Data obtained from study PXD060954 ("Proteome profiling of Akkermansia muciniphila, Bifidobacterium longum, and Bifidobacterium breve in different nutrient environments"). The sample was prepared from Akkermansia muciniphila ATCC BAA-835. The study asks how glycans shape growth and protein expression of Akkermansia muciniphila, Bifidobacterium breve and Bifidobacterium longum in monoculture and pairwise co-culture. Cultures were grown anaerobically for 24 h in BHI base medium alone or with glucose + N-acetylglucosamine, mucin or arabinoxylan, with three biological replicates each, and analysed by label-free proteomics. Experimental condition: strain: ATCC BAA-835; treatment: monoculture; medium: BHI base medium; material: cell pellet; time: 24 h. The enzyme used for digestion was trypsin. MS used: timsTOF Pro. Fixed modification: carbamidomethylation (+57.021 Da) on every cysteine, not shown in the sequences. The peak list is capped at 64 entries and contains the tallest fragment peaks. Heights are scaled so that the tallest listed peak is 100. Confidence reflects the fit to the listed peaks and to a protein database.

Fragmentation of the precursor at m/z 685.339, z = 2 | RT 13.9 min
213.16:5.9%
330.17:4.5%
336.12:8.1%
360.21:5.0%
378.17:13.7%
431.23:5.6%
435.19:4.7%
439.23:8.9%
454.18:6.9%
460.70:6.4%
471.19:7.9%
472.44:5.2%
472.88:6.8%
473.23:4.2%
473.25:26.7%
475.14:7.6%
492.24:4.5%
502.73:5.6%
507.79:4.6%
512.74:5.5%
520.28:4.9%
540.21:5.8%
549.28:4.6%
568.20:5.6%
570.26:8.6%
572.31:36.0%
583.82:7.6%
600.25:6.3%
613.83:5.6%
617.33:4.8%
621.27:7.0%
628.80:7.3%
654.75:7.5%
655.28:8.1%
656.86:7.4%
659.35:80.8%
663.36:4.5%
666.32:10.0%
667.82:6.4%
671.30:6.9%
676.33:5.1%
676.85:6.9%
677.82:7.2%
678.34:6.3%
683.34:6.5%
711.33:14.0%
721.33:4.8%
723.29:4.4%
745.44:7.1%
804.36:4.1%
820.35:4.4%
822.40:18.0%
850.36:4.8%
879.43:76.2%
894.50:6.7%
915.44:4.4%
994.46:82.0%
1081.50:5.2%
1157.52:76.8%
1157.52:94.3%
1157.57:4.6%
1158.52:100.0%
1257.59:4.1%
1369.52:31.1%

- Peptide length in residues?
  Residue count: 12.

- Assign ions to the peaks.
  473.25: y4, 572.31: y5 +V, 659.35: y6 +S, 330.17: y6++, 822.40: y7 +Y, 879.43: y8 +G, 994.46: y9 +D, 1157.52: y10 +Y, 628.80: y11++ +V, 213.16: b2 +LV, 711.33: b6, 570.26: y10-H2O++, 683.34: a6, 676.33: precursor-H2O++, 378.17: int(VYD), 1158.52: y10 isotope

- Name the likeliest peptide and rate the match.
  LVYDGYSVNSPR
Est. probability: 0.99
Next best: none